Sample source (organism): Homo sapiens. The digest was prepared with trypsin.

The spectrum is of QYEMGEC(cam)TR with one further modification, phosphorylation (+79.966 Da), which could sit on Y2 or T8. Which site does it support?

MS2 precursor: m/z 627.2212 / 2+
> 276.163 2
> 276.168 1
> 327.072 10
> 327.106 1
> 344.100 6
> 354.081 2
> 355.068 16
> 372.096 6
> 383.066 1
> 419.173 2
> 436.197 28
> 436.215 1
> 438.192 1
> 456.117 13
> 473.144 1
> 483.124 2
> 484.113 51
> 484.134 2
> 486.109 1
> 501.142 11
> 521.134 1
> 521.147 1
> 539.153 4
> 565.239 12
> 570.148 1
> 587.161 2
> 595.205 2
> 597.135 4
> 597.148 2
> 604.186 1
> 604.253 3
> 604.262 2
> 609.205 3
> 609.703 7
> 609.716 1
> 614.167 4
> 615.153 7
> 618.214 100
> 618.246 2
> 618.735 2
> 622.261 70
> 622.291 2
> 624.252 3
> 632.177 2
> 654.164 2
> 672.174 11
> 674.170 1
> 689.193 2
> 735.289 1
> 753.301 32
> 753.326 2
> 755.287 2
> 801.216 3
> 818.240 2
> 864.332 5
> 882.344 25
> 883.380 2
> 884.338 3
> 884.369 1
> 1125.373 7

The evidence from y3 at 436.197, y5 at 622.261 and y6 at 753.301 fits Y2 and not T8. The location is Y2: QY(ph)EMGEC(cam)TR.

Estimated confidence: 0.99
Assignments:
- y2, 276.168
- y3, 436.197
- y4, 565.239
- y5, 622.261
- y6, 753.301
- y7, 882.344
- y8, 1125.373
- b2, 372.096
- b3, 501.142
- b4, 632.177
- b5, 689.193
- b6, 818.240
- y3-NH3, 419.173
- y5-H2O, 604.253
- y6-H2O, 735.289
- y7-H2O, 864.332
- b2-H2O, 354.081
- b2-NH3, 355.068
- b3-H2O, 483.124
- b3-NH3, 484.113
- b4-H2O, 614.167
- b4-NH3, 615.153
- b5-NH3, 672.174
- b6-NH3, 801.216
- a2, 344.100
- a3, 473.144
- a4, 604.186
- prec-H2O++, 618.214